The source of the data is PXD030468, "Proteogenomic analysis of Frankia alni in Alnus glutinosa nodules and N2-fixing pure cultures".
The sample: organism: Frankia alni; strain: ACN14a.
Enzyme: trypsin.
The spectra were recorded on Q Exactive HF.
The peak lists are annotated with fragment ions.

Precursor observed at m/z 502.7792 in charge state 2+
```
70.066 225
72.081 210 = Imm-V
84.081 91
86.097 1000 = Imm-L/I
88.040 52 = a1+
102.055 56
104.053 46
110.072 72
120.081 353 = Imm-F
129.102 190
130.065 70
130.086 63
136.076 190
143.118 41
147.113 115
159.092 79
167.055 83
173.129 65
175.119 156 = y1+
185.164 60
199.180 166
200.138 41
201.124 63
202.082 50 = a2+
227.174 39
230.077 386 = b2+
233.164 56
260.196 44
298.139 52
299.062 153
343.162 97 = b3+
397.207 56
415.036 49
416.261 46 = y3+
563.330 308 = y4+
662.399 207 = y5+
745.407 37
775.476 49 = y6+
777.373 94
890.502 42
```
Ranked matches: {"DNLVFLQR": 0.99}
PTMs: none; Calculated mass: 1003.5451 Da; Error: -1.2 ppm; Backbone bonds with an ion: 5 of 7; Observed mass: 1003.544 Da; Residues whose order the peaks leave open: D1-N2, L6-Q7